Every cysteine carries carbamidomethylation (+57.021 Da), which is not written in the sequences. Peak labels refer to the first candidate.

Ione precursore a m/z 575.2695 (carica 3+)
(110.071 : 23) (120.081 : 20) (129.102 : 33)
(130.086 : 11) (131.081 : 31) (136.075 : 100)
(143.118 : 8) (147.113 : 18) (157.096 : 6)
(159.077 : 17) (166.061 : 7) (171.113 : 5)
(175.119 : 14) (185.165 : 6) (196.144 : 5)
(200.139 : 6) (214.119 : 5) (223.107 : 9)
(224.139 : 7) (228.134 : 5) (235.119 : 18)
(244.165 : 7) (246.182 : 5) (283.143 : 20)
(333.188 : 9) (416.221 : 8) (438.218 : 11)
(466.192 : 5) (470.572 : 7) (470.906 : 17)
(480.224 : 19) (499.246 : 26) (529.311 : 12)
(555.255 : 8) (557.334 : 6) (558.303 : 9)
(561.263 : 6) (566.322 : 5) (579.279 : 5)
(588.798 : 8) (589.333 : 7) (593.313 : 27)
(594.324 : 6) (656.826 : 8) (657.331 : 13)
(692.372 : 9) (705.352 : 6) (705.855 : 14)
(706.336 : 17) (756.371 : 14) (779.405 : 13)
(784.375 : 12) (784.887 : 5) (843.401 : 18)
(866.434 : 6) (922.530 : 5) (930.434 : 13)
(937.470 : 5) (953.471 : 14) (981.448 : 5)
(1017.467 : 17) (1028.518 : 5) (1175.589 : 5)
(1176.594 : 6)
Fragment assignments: y1 = 175.119, y3 = 333.188, y4 = 480.224, y5 = 593.313, y6 = 756.371, y7 = 843.401, y8 = 930.434, y9 = 1017.467, b2 = 159.077, b5 = 466.192, b6 = 579.279, y5-CH4SO = 529.311, y6-CH4SO = 692.372, y7-CH4SO = 779.405, y8-CH4SO = 866.434, y9-CH4SO = 953.471, b6-H2O = 561.263, a2 = 131.081, immonium Y = 136.075
Best candidate: SAYSGLQSSSYLM(ox)SAR
Assignment confidence: 0.99
Elemental formula: C72H114N20O27S | Calculated monoisotopic mass: 1722.7883 Da | Precursor error: -0.9 ppm | Explained intensity: 44% | Backbone bonds with an ion: 11 of 15 | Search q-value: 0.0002

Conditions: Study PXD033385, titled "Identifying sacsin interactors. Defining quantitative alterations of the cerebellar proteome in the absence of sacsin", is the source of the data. Species listed for the study: Homo sapiens and Mus musculus. Experimental condition: strain: C57BL/6; material: cerebellum; genotype: Sacs knockout; extract: whole tissue lysate (8 M urea); method: Orbitrap Exploris 480. Proteolytic enzyme: trypsin. Peptide fragmentation: HCD.